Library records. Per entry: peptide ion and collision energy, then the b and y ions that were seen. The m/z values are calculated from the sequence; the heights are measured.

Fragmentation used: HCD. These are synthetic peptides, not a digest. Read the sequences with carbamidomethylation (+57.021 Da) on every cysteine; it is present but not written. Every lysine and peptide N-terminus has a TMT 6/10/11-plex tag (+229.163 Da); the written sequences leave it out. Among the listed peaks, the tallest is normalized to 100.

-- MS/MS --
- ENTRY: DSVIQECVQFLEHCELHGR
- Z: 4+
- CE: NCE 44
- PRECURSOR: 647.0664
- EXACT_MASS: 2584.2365
# m/z|abundance|ion
175.119|17|y1
232.140|15|y2
345.197|16|b1
369.199|13|y3
432.229|67|b2
454.711|9|y7^2
482.283|16|y4
531.298|100|b3
611.326|8|y5
644.382|34|b4
649.309|4|y10^2
771.357|25|y6
772.440|8|b5
901.483|7|b6
908.416|22|y7
1037.458|14|y8
1150.542|12|y9
1297.611|8|y10

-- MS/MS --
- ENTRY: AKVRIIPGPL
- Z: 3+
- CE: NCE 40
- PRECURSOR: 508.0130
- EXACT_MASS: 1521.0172
# m/z|abundance|ion
229.155|73|y2
286.176|15|y3
301.207|3|b1
329.736|3|b2^2
379.270|8|b3^2
383.229|19|y4
457.321|30|b4^2
496.313|2|y5
513.863|17|b5^2
570.405|26|b6^2
611.416|4|y9^2
618.931|10|b7^2
647.442|100|b8^2
757.534|2|b3
765.498|2|y7

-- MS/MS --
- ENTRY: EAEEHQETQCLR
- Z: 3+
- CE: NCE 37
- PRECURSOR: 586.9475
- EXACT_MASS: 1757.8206
# m/z|abundance|ion
175.119|18|y1
288.203|5|y2
339.174|1|y5^2
359.213|8|b1
413.201|34|b5^2
430.250|12|b2
448.234|9|y3
477.230|24|b6^2
536.254|10|y8^2
541.751|12|b7^2
559.292|49|b3
576.292|13|y4
592.275|8|b8^2
600.775|3|y9^2
656.304|4|b9^2
677.340|40|y5
688.335|100|b4
700.815|2|y11^2
736.320|2|b10^2
806.383|56|y6
825.394|20|b5
934.441|49|y7
1071.500|4|y8